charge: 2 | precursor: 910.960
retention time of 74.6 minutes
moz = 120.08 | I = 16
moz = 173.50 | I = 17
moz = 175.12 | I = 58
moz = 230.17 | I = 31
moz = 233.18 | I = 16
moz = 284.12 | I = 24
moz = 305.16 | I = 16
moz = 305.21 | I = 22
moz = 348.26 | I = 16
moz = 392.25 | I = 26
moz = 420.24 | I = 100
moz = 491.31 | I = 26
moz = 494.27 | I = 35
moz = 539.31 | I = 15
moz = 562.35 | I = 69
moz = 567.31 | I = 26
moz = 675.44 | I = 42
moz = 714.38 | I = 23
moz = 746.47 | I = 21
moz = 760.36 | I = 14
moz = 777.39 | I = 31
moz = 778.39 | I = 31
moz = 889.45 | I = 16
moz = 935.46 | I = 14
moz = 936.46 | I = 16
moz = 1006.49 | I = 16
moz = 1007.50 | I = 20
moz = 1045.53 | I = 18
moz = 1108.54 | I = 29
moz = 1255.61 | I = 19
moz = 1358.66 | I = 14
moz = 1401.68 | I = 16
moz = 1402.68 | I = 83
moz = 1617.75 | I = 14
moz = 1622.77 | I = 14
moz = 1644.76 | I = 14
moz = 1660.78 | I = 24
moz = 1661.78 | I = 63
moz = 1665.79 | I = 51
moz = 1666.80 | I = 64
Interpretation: (+304.21)-DFFTAGTPGETAFR
Match probability: 99%
Modified residues: a TMTpro tag on the N-terminus
Elemental formula: C77[13C]7H122N18[15N]2O25
Monoisotopic mass: 1819.9066 Da
Explained intensity: 41%
Bond coverage: 8 of 13
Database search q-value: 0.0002
Taxon: Rattus norvegicus
Order taken from the database: G6-T7, P8-E10, T11-F13
Explained peaks:
ion	m/z
imm. F	120.08
y1	175.12
int. PGE	284.12
y2-NH3	305.16
intact tag	305.21
a1	392.25
b1	420.24
y4	494.27
a2	539.31
b2	567.31
b3	714.38
y7-NH3	760.36
y7	777.39
y9	935.46
y9 isotope	936.46
y10	1006.49
y10 isotope	1007.50
y13	1401.68

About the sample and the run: Organism(s): Rattus norvegicus. Sample details: material: whole brain. The proteins underwent trypsin digestion. The instrument was Orbitrap Fusion, and the fragmentation method was HCD.